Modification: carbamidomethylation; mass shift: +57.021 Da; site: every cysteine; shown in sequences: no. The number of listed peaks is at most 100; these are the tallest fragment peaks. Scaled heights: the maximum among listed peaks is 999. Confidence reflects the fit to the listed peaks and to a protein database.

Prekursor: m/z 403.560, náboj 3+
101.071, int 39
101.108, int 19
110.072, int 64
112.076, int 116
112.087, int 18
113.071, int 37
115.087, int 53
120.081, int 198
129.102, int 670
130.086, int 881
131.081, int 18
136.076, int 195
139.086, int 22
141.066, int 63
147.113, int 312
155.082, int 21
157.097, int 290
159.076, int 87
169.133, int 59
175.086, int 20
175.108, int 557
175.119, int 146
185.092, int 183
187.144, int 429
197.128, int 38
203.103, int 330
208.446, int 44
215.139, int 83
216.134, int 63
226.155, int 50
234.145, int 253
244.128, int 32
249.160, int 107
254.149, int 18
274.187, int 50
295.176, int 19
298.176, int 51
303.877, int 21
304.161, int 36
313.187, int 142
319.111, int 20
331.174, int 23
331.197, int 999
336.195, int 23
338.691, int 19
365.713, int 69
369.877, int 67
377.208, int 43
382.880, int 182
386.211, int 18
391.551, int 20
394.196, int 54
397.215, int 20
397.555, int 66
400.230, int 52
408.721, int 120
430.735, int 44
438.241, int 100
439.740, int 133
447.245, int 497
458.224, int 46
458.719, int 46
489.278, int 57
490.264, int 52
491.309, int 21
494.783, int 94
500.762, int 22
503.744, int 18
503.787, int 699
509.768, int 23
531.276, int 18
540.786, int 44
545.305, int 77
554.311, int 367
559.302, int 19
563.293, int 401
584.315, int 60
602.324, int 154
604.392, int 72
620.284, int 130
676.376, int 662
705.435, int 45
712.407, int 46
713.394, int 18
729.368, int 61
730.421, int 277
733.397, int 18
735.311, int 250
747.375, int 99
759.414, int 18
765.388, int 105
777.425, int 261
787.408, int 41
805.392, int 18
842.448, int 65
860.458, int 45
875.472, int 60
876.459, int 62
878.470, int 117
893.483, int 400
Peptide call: TTIYKRDPSK (near certain)
PTMs: none
Calculated mass: 1207.6561 Da
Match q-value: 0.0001
Protein match: Proliferation-associated protein 2G4 (PA2G4, Q9UQ80)
Residues: 244-253
What each peak is: 101.108 imm(K), 112.087 imm(R-NH3), 129.102 y1-H2O, 130.086 y1-NH3, 136.076 imm(Y), 147.113 y1, 157.097 y3-H2O++, 175.108 a2, 185.092 b2-H2O, 187.144 internal TI-CO, 197.128 internal TI-H2O, 203.103 b2, 215.139 internal TI, 216.134 y2-H2O, 234.145 y2, 298.176 b3-H2O, 313.187 y3-H2O, 331.197 y3, 336.195 y8+++, 365.713 y6++, 369.877 y9+++, 397.555 precursor-H2O+++, 400.230 internal KRD, 430.735 b7-H2O++, 438.241 y7-H2O++, 439.740 b7++, 447.245 y7++, 494.783 y8-H2O++, 503.787 y8++, 545.305 y9-H2O++, 554.311 y9++, 563.293 internal YKRD, 584.315 y5-H2O, 602.324 y5, 712.407 y6-H2O, 713.394 y6-NH3, 730.421 y6, 860.458 b7-H2O, 875.472 y7-H2O, 876.459 y7-NH3, 878.470 b7, 893.483 y7

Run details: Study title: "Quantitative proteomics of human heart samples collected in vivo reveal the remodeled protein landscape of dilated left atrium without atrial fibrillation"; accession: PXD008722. The sample derives from Homo sapiens. Sample conditions: material: right atrium biopsy; clinical group: mitral valve regurgitation; fraction: 8. The sample was digested using trypsin. The fragmentation method was HCD, and the measurements were made on Q Exactive.